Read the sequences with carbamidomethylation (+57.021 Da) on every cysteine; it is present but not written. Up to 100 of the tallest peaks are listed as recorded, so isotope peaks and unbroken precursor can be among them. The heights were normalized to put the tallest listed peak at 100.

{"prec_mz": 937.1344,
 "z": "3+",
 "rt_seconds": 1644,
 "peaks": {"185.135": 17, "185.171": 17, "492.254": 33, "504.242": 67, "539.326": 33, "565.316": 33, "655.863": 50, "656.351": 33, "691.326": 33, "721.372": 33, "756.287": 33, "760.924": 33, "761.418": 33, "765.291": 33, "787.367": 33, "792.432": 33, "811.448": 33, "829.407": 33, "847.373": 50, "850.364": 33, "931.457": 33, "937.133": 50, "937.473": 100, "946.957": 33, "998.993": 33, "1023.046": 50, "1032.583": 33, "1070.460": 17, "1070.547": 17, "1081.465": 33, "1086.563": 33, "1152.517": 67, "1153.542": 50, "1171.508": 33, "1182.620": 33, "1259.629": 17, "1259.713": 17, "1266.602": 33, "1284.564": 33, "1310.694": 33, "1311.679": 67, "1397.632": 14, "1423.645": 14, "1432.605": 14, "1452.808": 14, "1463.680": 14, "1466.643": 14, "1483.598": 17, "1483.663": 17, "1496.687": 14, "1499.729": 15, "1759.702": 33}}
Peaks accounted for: 721.372 = y7, 1310.694 = y12, 655.863 = y12^2, 760.924 = y14^2 +PI, 811.448 = y15^2 +T, 1023.046 = y18^2 +YIF, 765.291 = b8, 1499.729 = b14, 1171.508 = b11-NH3, 931.457 = prec-NH3^3, 937.133 = prec^3, 937.473 = prec^3 isotope
Sequence: TSSSSNNSYIFTPIPHEIITGSVTEK
Est. probability: 0.60
Could also be: nothing close

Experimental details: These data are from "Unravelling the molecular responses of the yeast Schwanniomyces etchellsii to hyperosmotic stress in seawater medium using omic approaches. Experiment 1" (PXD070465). Sample details: organism: Schwanniomyces etchellsii; strain: CECT 11406; material: yeast cells. Enzyme used for proteolysis: trypsin. The data come from TripleTOF 6600+.